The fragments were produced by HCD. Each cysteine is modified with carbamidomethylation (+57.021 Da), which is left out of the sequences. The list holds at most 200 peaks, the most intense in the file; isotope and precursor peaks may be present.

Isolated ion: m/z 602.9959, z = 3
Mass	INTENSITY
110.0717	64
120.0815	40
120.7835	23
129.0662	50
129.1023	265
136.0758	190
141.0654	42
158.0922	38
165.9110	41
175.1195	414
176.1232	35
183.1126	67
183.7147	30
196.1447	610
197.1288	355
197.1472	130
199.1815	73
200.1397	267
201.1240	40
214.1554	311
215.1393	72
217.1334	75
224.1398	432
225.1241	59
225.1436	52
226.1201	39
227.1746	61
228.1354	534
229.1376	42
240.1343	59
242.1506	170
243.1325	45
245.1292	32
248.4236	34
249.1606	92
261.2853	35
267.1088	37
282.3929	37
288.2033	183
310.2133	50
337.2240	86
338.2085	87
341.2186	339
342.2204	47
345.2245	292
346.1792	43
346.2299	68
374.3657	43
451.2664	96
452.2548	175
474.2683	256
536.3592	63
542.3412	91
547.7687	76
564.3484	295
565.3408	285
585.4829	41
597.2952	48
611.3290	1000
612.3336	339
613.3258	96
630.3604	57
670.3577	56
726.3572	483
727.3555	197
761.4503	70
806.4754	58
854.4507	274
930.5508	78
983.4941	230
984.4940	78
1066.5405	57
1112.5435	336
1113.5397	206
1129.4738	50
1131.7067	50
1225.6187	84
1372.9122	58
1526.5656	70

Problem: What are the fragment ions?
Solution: {"110.0717": "H immonium", "158.0922": "y1-NH3+", "175.1195": "y1+", "176.1232": "y1+ isotope", "199.1815": "internal LI-CO", "200.1397": "internal IN-CO", "214.1554": "a2+", "215.1393": "internal LE-CO", "224.1398": "b2-H2O+", "225.1241": "b2-NH3+", "225.1436": "b2-H2O+ isotope", "227.1746": "internal LI", "228.1354": "internal IN", "229.1376": "internal IN isotope", "242.1506": "b2+", "243.1325": "internal LE", "267.1088": "internal HE", "337.2240": "b3-H2O+", "338.2085": "b3-NH3+", "341.2186": "internal LIN", "342.2204": "internal LIN isotope", "345.2245": "y3+", "346.2299": "y3+ isotope", "451.2664": "b4-H2O+", "452.2548": "b4-NH3+", "474.2683": "y4+", "547.7687": "y9-H2O++", "564.3484": "b5-H2O+", "565.3408": "b5-NH3+", "611.3290": "y5+", "612.3336": "y5+ isotope", "726.3572": "y6+", "727.3555": "y6+ isotope", "806.4754": "b7-H2O+", "854.4507": "y7+", "983.4941": "y8+", "984.4940": "y8+ isotope", "1112.5435": "y9+", "1113.5397": "y9+ isotope", "1225.6187": "y10+"}

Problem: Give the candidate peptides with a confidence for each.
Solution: QLINLLEEKDHEAVR
Posterior probability: 99%

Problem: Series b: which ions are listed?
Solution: b2.

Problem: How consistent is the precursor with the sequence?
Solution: Using the theoretical m/z of 602.9951, one obtains an error of +1.3 ppm.

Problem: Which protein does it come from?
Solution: ADP-ribosylation factor-like protein 15 (ARL15, Q9NXU5), residues 189 to 203.